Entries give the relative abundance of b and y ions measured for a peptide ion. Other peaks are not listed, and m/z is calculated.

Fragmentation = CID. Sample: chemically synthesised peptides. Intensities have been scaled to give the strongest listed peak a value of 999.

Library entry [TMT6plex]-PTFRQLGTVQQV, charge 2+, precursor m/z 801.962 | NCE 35
374.203   15 = y3;
428.271   30 = b2;
473.272   75 = y4;
486.795   45 = b6^2;
514.796   45 = y9^2;
515.306   45 = b7^2;
565.830   89 = b8^2;
574.320   15 = y5;
575.339   30 = b3;
588.330   45 = y10^2;
615.364   149 = b9^2;
631.341   30 = y6;
638.854   15 = y11^2;
679.393   597 = b10^2;
731.440   89 = b4;
743.422   999 = b11^2;
744.425   507 = y7;
859.499   45 = b5;
972.583   104 = b6;
1028.585   30 = y9;
1029.604   45 = b7;
1130.652   60 = b8;
1175.653   15 = y10;
1229.720   134 = b9;
1276.701   15 = y11;
1357.779   89 = b10

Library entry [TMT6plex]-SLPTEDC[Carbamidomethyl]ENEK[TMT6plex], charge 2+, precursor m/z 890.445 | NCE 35
317.202   230 = b1;
376.276   170 = y1;
430.286   440 = b2;
505.318   60 = y2;
527.339   20 = b3;
619.361   200 = y3;
627.279   20 = y8^2;
628.387   70 = b4;
675.806   110 = y9^2;
732.348   80 = y10^2;
748.404   50 = y4;
757.429   200 = b5;
872.456   999 = b6;
908.435   579 = y5;
1023.461   240 = y6;
1032.487   40 = b7;
1152.504   80 = y7;
1161.530   120 = b8;
1253.552   60 = y8;
1275.572   40 = b9;
1350.604   999 = y9;
1404.615   170 = b10;
1463.689   120 = y10

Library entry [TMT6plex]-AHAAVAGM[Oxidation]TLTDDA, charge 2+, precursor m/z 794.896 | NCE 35
301.207   10 = b1;
404.237   40 = b7^2;
421.157   20 = y4;
438.266   30 = b2;
477.755   50 = b8^2;
509.303   60 = b3;
528.279   120 = b9^2;
534.241   30 = y5;
580.340   80 = b4;
584.821   70 = b10^2;
635.288   150 = y6;
644.796   30 = y13^2;
679.409   290 = b5;
692.858   370 = b12^2;
750.446   999 = b6;
782.324   20 = y7;
807.467   40 = b7;
839.345   20 = y8;
910.382   60 = y9;
954.503   80 = b8;
1009.451   20 = y10;
1055.551   30 = b9;
1080.488   20 = y11;
1151.525   20 = y12;
1168.635   50 = b10;
1288.584   20 = y13

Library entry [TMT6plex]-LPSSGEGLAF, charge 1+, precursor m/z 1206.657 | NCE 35
343.254   60 = b1;
440.307   30 = b2;
527.339   60 = b3;
593.293   10 = y6;
614.371   100 = b4;
671.393   150 = b5;
680.325   20 = y7;
800.435   470 = b6;
857.457   420 = b7;
864.410   859 = y9;
970.541   999 = b8;
1041.578   969 = b9

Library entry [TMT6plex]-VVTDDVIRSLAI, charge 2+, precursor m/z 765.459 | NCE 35
329.239   380 = b1;
428.307   260 = b2;
501.285   10 = y9^2;
529.355   110 = b3;
551.809   10 = y10^2;
559.356   100 = y5;
564.335   360 = b8^2;
601.343   10 = y11^2;
607.851   210 = b9^2;
644.382   999 = b4;
664.393   470 = b10^2;
672.440   90 = y6;
699.911   889 = b11^2;
759.409   160 = b5;
771.509   649 = y7;
858.477   400 = b6;
886.536   909 = y8;
971.561   220 = b7;
1001.563   140 = y9;
1102.610   380 = y10;
1201.679   599 = y11;
1327.778   10 = b10

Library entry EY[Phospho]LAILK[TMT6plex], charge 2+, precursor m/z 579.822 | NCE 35
373.080   50 = b2;
376.276   559 = y1;
486.164   60 = b3;
489.360   999 = y2;
557.201   160 = b4;
602.444   230 = y3;
670.285   270 = b5;
673.481   90 = y4;
783.369   130 = b6;
786.565   80 = y5

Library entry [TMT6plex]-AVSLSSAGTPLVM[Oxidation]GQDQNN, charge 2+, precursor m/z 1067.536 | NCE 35
400.276   60 = b2;
487.308   40 = b3;
490.189   20 = y4;
600.392   90 = b4;
675.269   80 = y6;
687.424   110 = b5;
774.456   110 = b6;
822.305   260 = y7;
845.493   330 = b7;
902.514   100 = b8;
921.373   160 = y8;
1003.562   999 = b9;
1034.457   30 = y9;
1131.510   779 = y10;
1213.699   150 = b11;
1232.558   60 = y11;
1289.579   190 = y12;
1312.767   250 = b12;
1360.616   40 = y13;
1447.648   40 = y14;
1459.803   80 = b13;
1516.824   20 = b14;
1534.680   40 = y15;
1644.883   30 = b15;
1734.796   30 = y17

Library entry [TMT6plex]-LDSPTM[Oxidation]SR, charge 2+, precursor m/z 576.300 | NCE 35
175.119   20 = y1;
262.151   30 = y2;
343.254   80 = b1;
458.281   999 = b2;
545.313   440 = b3;
607.287   40 = y5;
694.319   639 = y6;
743.414   110 = b5;
809.346   100 = y7;
890.449   60 = b6;
977.481   40 = b7

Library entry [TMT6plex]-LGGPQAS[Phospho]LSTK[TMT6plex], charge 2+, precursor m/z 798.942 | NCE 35
343.254   460 = b1;
376.276   969 = y1;
400.276   450 = b2;
422.723   20 = y5^2;
457.297   440 = b3;
458.241   100 = y6^2;
477.323   340 = y2;
522.270   30 = y7^2;
554.350   500 = b4;
564.355   500 = y3;
570.797   90 = y8^2;
599.308   160 = y9^2;
627.818   729 = y10^2;
677.440   999 = y4;
682.409   430 = b5;
753.446   779 = b6;
844.438   220 = y5;
915.475   160 = y6;
920.444   30 = b7;
1033.528   70 = b8;
1043.534   110 = y7;
1120.560   80 = b9;
1140.586   250 = y8;
1197.608   230 = y9;
1221.608   260 = b10;
1254.629   370 = y10